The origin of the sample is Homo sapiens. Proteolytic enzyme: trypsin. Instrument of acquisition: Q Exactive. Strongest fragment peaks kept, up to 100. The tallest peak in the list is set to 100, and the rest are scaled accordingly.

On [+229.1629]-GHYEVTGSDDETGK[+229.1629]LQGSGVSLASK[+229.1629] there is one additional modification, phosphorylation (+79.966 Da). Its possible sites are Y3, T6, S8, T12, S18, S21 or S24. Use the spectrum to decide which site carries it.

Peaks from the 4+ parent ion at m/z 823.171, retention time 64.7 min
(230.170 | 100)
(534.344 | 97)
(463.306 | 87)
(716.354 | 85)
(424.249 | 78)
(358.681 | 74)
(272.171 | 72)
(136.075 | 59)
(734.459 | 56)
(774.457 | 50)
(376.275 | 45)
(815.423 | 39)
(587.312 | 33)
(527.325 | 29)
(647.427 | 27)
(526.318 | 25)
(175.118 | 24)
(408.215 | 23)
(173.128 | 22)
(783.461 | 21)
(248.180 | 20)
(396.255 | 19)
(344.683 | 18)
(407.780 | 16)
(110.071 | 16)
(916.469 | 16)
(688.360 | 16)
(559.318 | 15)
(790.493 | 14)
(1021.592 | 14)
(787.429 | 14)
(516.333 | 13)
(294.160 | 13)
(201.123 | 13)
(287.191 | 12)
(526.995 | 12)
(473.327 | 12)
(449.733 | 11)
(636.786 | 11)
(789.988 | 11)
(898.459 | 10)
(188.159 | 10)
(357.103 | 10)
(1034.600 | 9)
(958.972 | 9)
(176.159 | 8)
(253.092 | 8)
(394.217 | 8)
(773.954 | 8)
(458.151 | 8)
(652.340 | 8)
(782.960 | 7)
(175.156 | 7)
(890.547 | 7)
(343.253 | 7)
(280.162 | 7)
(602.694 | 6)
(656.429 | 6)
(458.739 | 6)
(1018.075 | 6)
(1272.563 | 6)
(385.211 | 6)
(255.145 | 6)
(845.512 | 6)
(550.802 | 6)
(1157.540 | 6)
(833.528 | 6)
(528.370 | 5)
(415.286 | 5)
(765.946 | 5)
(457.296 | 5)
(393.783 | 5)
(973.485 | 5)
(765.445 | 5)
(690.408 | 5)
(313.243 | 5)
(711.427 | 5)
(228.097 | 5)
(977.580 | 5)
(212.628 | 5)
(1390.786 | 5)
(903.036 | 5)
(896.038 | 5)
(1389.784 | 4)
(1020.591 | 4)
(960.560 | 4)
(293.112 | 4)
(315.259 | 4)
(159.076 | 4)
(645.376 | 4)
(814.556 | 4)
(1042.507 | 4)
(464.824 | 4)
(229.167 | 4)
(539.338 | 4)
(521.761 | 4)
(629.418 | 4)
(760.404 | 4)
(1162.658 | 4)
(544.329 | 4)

The evidence from b6²⁺ at 458.739, b6 at 916.469 and b7 at 973.485 fits S8 and not T6. ion(s): y14²⁺ at 896.038 and y16²⁺ at 1018.075 | fits: S8 | does not fit: T12. The ions b4²⁺ at 358.681, b4 at 716.354 and b5 at 815.423 fit S8 and not Y3. It sits on S8: [+229.1629]-GHYEVTGS[+79.9663]DDETGK[+229.1629]LQGSGVSLASK[+229.1629].

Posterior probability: 0.98
Labelled peaks: 376.275 (y1), 463.306 (y2), 534.344 (y3), 647.427 (y4), 734.459 (y5), 833.528 (y6), 890.547 (y7), 977.580 (y8), 1034.600 (y9), 1162.658 (y10), 845.512 (y13²⁺), 896.038 (y14²⁺), 960.560 (y15²⁺), 1018.075 (y16²⁺), 287.191 (b1), 424.249 (b2), 212.628 (b2²⁺), 587.312 (b3), 294.160 (b3²⁺), 716.354 (b4), 358.681 (b4²⁺), 815.423 (b5), 408.215 (b5²⁺), 916.469 (b6), 458.739 (b6²⁺), 973.485 (b7), 516.333 (y3-H2O), 629.418 (y4-H2O), 898.459 (b6-H2O), 449.733 (b6-H2O²⁺), 1042.507 (b8-H3PO4), 521.761 (b8-H3PO4²⁺), 1157.540 (b9-H3PO4), 1272.563 (b10-H3PO4), 636.786 (b10-H3PO4²⁺), 958.972 (b14-H3PO4²⁺), 396.255 (a2), 559.318 (a3), 688.360 (a4), 787.429 (a5), 159.076 (int(TG)), 173.128 (int(VT-CO)), 201.123 (int(VT)), 293.112 (int(YE)), 415.286 (int(GK[+229.1629])), 528.370 (int(GK[+229.1629]L)), 645.376 (int(ETGK[+229.1629])), 656.429 (int(GK[+229.1629]LQ)), 110.071 (imm(H)), 136.075 (imm(Y)), 230.170 (intact tag)